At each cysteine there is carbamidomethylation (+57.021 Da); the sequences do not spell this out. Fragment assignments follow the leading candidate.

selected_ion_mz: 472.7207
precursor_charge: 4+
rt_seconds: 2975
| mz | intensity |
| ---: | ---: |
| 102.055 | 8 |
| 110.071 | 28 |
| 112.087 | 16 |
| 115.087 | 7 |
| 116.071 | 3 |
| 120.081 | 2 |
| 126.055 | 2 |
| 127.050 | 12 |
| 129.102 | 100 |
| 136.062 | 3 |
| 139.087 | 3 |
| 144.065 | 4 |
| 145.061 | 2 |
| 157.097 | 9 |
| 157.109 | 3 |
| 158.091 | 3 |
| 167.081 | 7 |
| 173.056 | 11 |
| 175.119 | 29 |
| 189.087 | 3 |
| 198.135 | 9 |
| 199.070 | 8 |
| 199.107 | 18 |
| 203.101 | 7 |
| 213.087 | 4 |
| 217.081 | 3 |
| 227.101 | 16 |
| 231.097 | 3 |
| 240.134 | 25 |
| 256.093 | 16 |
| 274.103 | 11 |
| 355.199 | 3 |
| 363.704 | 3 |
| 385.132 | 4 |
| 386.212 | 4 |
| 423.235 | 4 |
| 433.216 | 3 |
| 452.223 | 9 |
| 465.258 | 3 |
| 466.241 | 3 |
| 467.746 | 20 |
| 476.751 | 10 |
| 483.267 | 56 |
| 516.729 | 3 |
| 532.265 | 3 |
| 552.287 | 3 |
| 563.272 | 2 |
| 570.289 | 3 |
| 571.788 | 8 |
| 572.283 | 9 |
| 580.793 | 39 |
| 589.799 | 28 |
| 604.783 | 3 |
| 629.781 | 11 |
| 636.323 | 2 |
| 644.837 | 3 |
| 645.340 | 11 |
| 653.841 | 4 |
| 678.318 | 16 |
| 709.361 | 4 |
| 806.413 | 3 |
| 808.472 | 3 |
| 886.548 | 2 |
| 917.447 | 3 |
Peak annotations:
* 175.119 = y1
* 386.212 = y3
* 483.267 = y4
* 516.729 = y8++
* 629.781 = y10++
* 157.097 = b2
* 157.109 = y1-H2O
* 158.091 = y1-NH3
* 465.258 = y4-H2O
* 466.241 = y4-NH3
* 552.287 = y5-H3PO4
* 467.746 = y8-H3PO4++
* 532.265 = y9-H3PO4++
* 580.793 = y10-H3PO4++
* 644.837 = y11-H3PO4++
* 139.087 = b2-H2O
* 129.102 = a2
* 145.061 = internal GD-CO
* 173.056 = internal GD
* 189.087 = internal DT-CO
* 199.070 = internal DT-H2O
* 199.107 = internal PE-CO
* 203.101 = internal TE-CO
* 213.087 = internal TE-H2O
* 217.081 = internal DT
* 227.101 = internal PE
* 231.097 = internal TE
* 256.093 = internal GDT-H2O
* 274.103 = internal GDT
* 355.199 = internal EKP
* 102.055 = Imm-E
* 112.087 = Imm-R-NH3
ID: VGDTEKPEPERS(ph)PPNR (99%)
Modified residues: phosphorylation on S12 | Theoretical neutral mass: 1886.8524 Da | Mass error: +0.7 ppm | Bonds covered: 6 of 15 | Protein match: Splicing factor C9orf78 (C9orf78, Q9NZ63) | Species: Homo sapiens | Neutral mass: 1886.854 Da | Order not fixed by the main ion series: V1-G2, D3-K6, P7-E8, P9-S12, P14-N15

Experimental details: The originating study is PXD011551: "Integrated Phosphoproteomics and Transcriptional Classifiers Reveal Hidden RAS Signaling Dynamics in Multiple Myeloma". The sample under study is from Homo sapiens. Sample conditions: health: multiple myeloma; strain: MM.1S; extract: phosphopeptide enrichment (Fe3+-IMAC). Proteins were digested with trypsin. The measurements used Q Exactive Plus as the mass spectrometer and HCD for fragmentation.